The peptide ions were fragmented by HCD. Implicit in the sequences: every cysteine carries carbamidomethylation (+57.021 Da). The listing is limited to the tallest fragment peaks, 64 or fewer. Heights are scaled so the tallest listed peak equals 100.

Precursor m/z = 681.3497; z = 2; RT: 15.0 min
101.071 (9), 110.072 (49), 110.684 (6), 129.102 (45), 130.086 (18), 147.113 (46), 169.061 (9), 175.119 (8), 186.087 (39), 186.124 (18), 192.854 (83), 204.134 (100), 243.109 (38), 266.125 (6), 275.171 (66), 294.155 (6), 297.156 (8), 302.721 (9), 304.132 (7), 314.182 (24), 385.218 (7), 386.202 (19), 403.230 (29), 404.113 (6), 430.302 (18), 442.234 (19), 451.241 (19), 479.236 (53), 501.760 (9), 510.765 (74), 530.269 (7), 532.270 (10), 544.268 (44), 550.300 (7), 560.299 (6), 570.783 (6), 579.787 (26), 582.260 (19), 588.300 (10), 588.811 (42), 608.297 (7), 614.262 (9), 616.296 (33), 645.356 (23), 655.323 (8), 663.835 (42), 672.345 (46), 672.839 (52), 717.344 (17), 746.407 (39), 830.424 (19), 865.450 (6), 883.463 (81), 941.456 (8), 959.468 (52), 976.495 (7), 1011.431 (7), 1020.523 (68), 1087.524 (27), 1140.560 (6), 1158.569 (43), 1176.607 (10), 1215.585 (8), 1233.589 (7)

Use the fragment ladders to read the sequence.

Converting the precursor at m/z 681.3497 (2+) to neutral mass gives 1360.685 Da.

The y ions, taken from the C-terminus, build up from water plus a proton (19.018):
y1 147.113: +128.095 = K
y2 204.134: +57.021 = G
y3 275.171: +71.037 = A
y4 403.230: +128.059 = Q
y5 532.270: +129.040 = E
y6 645.356: +113.086 = L/I
y7 746.407: +101.051 = T
y8 883.463: +137.056 = H
y9 1020.523: +137.060 = H
y 1176.607: +156.084 = perhaps R, or G + V (order unknown)
Remainder from the last y ion to MH+: 185.09 = perhaps A + N, or G + Q (order unknown)

b series, read from the N-terminus, starting from a proton (1.007):
b2 186.087: +185.080 = perhaps A + N, or G + Q (order unknown)
b3 243.109: +57.022 = G
b5 479.236: +236.127 = perhaps H + V (order unknown)
b6 616.296: +137.060 = H
b7 717.344: +101.048 = T
b8 830.424: +113.080 = L/I
b9 959.468: +129.044 = E
b10 1087.524: +128.056 = Q
b11 1158.569: +71.045 = A
b12 1215.585: +57.016 = G
Gap between the last b ion and the whole peptide (MH+, less water): 128.10 = K

Across the two ladders, b 243.109 to the complement of y 1020.523: 99.07 = V

Result: (185.080 Da)GVHHTLEQAGK, incomplete where a mass is shown. L stands for leucine or isoleucine, which have the same mass.

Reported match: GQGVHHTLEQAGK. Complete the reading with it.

185.080 = GQ (calculated 185.080)
Calculated mass 1360.685 Da; observed 1360.685 Da.

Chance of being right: 99%
Fragment assignments:
101.07,Q immonium
110.07,H immonium
129.10,y1-H2O
130.09,y1-NH3
147.11,y1
169.06,b2-NH3
186.09,b2
186.12,y2-H2O
204.13,y2
243.11,b3
275.17,y3
294.16,internal GVH
385.22,y4-H2O
386.20,y4-NH3
403.23,y4
442.23,y8^2
451.24,a5
479.24,b5
501.76,y9-H2O^2
510.77,y9^2
532.27,y5
544.27,b10^2
560.30,y10^2
570.78,b11-H2O^2
579.79,b11^2
588.30,a6
588.81,y11^2
608.30,b12^2
616.30,b6
645.36,y6
672.35,parent-H2O^2
672.84,parent-NH3^2
717.34,b7
746.41,y7
830.42,b8
865.45,y8-H2O
883.46,y8
941.46,b9-H2O
959.47,b9
1020.52,y9
1087.52,b10
1140.56,b11-H2O
1158.57,b11
1176.61,y11
1215.59,b12